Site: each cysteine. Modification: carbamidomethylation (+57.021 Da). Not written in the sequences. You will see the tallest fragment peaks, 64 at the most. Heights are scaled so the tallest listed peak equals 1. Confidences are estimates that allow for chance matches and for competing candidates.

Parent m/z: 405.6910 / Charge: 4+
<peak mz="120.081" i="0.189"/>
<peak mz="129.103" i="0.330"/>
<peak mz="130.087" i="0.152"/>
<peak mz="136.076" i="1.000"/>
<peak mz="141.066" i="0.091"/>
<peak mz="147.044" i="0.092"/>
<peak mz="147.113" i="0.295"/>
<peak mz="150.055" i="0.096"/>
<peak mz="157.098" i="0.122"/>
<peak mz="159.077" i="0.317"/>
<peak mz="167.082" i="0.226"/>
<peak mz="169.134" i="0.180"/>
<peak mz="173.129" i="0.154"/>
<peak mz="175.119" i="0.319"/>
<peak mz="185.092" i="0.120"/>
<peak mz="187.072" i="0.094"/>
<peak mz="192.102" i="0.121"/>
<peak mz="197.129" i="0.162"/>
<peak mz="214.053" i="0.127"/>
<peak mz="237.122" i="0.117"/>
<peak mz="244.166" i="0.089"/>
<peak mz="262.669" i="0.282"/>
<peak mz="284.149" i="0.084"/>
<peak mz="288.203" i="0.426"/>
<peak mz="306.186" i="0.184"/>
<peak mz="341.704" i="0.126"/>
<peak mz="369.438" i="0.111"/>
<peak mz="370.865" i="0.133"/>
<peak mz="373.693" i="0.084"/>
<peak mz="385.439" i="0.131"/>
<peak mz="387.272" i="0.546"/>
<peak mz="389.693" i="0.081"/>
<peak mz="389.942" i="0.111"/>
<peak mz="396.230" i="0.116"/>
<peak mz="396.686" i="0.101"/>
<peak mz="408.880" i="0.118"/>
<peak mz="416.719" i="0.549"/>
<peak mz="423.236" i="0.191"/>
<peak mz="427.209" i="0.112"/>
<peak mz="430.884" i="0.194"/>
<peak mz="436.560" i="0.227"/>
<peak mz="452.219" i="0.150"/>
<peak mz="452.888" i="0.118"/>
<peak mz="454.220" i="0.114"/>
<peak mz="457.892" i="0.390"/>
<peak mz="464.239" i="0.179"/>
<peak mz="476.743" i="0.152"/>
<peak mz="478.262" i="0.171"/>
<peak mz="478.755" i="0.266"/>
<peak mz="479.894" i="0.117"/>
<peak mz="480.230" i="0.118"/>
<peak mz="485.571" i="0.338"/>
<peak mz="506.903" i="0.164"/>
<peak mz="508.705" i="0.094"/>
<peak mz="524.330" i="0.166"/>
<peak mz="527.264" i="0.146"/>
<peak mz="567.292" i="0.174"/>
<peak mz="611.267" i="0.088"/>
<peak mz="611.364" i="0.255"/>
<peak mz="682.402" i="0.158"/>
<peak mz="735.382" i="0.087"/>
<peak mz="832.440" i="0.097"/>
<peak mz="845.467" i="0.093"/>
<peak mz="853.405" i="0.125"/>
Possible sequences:
* TM[+15.9949]M[+15.9949]NHQYASHVLR (near certain)
Mods: oxidation on M2 and oxidation on M3
Molecular formula: C67H106N22O21S2
Share of listed intensity explained: 47%
Cleavages seen: 11 of 12
Species: Saccharomyces cerevisiae
Precursor neutral mass: 1618.735 Da
Order not fixed by the main ion series: H5-Q6
Explained peaks: 136.076 = Imm-Y, 141.066 = internal AS-H2O, 159.077 = internal AS, 175.119 = y1, 185.092 = b2-CH4SO, 262.669 = y4 2+, 288.203 = y2, 306.186 = y5 2+, 341.704 = y6 2+, 370.865 = y9 3+, 387.272 = y3, 389.693 = parent-CH4SO 4+, 389.942 = parent-CH4SO 4+ M+1, 408.880 = y10 3+, 423.236 = y7 2+, 457.892 = y11 3+, 478.262 = y8-H2O 2+, 478.755 = y8-NH3 2+, 506.903 = y12 3+, 524.330 = y4, 611.364 = y5, 682.402 = y6, 845.467 = y7

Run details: Taxon: Saccharomyces cerevisiae. Recorded for this sample: treatment: anti-FLAG pull-down (bait Xrn1-FLAG); extract: SDS-PAGE in-gel tryptic digest. Digest: trypsin. The instrument was Q Exactive, and the fragmentation method was HCD.